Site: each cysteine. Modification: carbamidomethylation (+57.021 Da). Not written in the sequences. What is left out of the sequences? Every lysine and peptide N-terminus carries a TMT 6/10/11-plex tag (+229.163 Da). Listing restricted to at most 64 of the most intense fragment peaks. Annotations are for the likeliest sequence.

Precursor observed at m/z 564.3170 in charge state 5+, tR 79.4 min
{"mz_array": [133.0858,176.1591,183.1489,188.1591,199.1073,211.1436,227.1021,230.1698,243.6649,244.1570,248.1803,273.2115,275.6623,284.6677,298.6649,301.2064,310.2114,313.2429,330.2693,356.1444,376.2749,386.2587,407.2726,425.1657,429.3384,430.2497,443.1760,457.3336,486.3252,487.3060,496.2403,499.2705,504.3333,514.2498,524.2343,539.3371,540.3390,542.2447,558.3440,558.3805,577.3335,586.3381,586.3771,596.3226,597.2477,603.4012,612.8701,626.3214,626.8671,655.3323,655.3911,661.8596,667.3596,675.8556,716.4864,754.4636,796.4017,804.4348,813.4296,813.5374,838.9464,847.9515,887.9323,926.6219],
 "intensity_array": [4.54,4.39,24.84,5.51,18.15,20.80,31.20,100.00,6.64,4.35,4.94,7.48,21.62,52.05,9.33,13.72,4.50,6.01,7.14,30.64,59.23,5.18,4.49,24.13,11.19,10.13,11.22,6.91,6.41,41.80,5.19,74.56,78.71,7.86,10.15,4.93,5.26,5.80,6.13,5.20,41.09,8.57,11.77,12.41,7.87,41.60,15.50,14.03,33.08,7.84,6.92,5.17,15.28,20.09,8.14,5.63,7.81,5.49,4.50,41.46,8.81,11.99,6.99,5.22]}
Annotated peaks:
y1 +K: 376.2749
y2 +Q: 504.3333
y3 +V: 603.4012
y4 +L: 716.4864
y5 +P: 813.5374
y5^2: 407.2726
y6 +L: 926.6219
b1 +A: 301.2064
b2 +E: 430.2497
b3 +S(ph): 597.2477
b7^2: 626.3214
b8^2 +V: 675.8556
y2-H2O: 486.3252
y2-NH3: 487.3060
y2-NH3^2: 244.1570
y3-NH3: 586.3771
y9-NH3^2: 612.8701
b3-H3PO4: 499.2705
b4-H3PO4: 596.3226
b5-H3PO4: 667.3596
b6-H3PO4: 796.4017
b7-H3PO4^2: 577.3335
b8-H3PO4^2: 626.8671
b11-H3PO4^2: 804.4348
b12-H3PO4^2: 847.9515
b12-H2O^2: 887.9323
a1: 273.2115
internal LP-CO: 183.1489
internal PE-CO: 199.1073
internal LP: 211.1436
internal PE: 227.1021
internal VLP: 310.2114
internal PEE: 356.1444
internal KV-CO: 429.3384
internal PEES: 443.1760
internal KV: 457.3336
internal PEESV: 542.2447
internal AEK: 558.3440
internal PEESVL: 655.3323
internal PAEKV: 754.4636
tag ion: 230.1698
Peptide candidates:
- AES(ph)PAEKVPEESVLPLVQK, very strong
Precursor error: -2.1 ppm
Bonds covered: 11 of 18
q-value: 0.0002
Protein match: Apoptotic chromatin condensation inducer in the nucleus (ACIN1, Q9UKV3)
Taxon: Homo sapiens

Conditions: The biological source of the sample is Homo sapiens. Sample conditions: strain: KKU-213; material: biliary tract cancer cells; extract: IMAC phosphopeptide enrichment. Proteolysis was carried out with trypsin. For these measurements the instrument was Q Exactive.